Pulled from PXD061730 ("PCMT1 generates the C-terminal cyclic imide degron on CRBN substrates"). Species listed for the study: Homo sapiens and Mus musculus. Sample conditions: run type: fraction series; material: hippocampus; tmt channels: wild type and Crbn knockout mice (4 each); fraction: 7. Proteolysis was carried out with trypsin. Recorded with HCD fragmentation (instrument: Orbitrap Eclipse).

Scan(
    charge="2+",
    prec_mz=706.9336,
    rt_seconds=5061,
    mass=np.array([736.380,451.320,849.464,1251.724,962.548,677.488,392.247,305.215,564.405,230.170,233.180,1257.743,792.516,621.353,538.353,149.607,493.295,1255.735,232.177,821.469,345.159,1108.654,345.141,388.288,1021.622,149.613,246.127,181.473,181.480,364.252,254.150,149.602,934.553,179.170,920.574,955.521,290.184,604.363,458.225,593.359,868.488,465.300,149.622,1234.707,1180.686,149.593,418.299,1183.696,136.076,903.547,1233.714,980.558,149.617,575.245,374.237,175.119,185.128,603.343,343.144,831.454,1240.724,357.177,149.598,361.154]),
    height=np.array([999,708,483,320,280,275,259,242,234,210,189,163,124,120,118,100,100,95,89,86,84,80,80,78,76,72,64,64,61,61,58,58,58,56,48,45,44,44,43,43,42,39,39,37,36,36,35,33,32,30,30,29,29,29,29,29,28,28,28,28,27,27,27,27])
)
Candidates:
* (+304.21)-STQDIIK(+304.21): low, 60%
* (+304.21)-STQDLIK(+304.21): low, 40%
Mass alone cannot separate the I and L versions.
Measured neutral mass: 1411.853 Da
Assigned peaks, taking the likeliest candidate: 451.320 (y1 +K(+304.21)), 564.405 (y2 +I), 677.488 (y3 +I), 792.516 (y4 +D), 920.574 (y5 +Q), 1021.622 (y6 +T), 392.247 (b1 +(+304.21)-S), 493.295 (b2 +T), 621.353 (b3 +Q), 736.380 (b4 +D), 849.464 (b5 +I), 962.548 (b6 +I), 903.547 (y5-17), 603.343 (b3-18), 831.454 (b5-18), 364.252 (a1), 465.300 (a2), 593.359 (a3), 821.469 (a5), 934.553 (a6), 345.141 (int(TQD)), 357.177 (int(QDI)), 458.225 (int(TQDI)), 305.215 (tag ion)